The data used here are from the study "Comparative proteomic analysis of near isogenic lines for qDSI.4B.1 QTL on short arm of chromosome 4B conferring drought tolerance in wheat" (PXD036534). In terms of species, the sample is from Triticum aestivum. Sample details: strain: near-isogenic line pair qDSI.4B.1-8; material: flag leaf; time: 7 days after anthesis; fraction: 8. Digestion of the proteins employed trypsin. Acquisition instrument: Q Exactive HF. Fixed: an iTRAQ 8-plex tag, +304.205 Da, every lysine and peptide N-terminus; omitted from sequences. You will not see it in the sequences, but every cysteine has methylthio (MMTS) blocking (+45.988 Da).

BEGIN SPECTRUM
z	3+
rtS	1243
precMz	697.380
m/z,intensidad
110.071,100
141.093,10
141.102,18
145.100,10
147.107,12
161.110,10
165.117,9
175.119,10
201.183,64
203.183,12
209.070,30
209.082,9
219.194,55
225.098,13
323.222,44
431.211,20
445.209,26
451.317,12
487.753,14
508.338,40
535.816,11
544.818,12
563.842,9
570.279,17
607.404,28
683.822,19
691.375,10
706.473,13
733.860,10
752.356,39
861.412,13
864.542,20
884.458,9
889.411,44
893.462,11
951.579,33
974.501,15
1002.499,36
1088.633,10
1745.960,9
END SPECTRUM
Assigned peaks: Imm-H at 110.071; HS internal at 225.098; b6++ at 445.209; y1 at 451.317; y2 at 508.338; y8-H2O++ at 535.816; y8++ at 544.818; b8++ at 570.279; y3 at 607.404; b11-H2O++ at 683.822; parent-H2O+++ at 691.375; y4 at 706.473; b5 at 752.356; a6 at 861.412; y6 at 864.542; b6 at 889.411; y7 at 951.579; a7 at 974.501; b7 at 1002.499; y8 at 1088.633
Rank 1: MSGGDHIHSGTVVGK
Estimated confidence: very strong, 99%
PTMs: only the fixed ones; Elemental formula: C75[13C]14H148N26[15N]2O27S; Backbone bonds with an ion: 9 of 14; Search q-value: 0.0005